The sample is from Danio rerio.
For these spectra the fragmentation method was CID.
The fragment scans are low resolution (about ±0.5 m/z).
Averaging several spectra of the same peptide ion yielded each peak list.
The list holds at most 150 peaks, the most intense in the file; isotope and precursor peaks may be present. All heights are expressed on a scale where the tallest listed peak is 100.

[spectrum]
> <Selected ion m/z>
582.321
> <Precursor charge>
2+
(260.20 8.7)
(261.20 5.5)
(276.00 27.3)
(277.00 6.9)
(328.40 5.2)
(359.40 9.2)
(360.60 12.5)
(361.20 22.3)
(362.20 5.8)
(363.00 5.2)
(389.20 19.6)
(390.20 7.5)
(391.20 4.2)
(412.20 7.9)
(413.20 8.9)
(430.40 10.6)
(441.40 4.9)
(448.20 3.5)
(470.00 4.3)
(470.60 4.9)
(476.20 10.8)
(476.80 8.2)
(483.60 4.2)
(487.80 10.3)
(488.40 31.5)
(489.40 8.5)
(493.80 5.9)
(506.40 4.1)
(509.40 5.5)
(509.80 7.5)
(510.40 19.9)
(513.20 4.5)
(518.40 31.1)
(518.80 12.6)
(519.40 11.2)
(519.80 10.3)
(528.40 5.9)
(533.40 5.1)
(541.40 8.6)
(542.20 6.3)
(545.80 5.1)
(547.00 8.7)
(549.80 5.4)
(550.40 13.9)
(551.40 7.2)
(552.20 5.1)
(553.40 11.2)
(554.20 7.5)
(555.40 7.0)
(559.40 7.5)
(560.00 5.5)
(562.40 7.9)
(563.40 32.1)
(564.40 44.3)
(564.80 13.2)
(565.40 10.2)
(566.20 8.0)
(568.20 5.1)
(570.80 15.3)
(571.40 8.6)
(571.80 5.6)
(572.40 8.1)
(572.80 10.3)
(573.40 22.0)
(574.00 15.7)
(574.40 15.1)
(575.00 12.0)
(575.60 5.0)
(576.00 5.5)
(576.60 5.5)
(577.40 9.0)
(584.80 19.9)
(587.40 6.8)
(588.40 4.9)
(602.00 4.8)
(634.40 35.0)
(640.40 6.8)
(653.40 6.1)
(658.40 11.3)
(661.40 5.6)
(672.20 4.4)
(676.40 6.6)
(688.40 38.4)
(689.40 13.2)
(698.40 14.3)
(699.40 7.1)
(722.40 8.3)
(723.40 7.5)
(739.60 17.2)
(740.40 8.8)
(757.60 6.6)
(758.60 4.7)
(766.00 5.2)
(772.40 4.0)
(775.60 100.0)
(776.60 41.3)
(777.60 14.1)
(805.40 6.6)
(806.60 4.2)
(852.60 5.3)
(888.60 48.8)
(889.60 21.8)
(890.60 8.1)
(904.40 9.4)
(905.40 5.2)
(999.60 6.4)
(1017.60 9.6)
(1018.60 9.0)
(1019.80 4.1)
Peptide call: AGM[Oxidation]ISTVEVLK - almost certain, 99%
Modifications: oxidation on M3
Matched intensity: 42%
Bond coverage: 10 of 10
Peak assignments: {"775.60": "y7+", "888.60": "y8+", "776.60": "y7+ M+1", "688.40": "y6+", "488.40": "y4+", "518.40": "y9++", "276.00": "b3+", "361.20": "a4+", "573.40": "precursor-H2O++", "889.60": "y8+ M+1", "389.20": "b4+", "689.40": "y6+ M+1", "658.40": "b7-H2O+", "476.20": "b5+", "1017.60": "b10+", "904.40": "b9+", "359.40": "y3+", "577.40": "b6+", "260.20": "y2+", "547.00": "y10++", "489.40": "y4+ M+1", "587.40": "y5+", "676.40": "b7+", "805.40": "b8+", "999.60": "b10-H2O+", "905.40": "b9+ M+1", "806.60": "b8+ M+1"}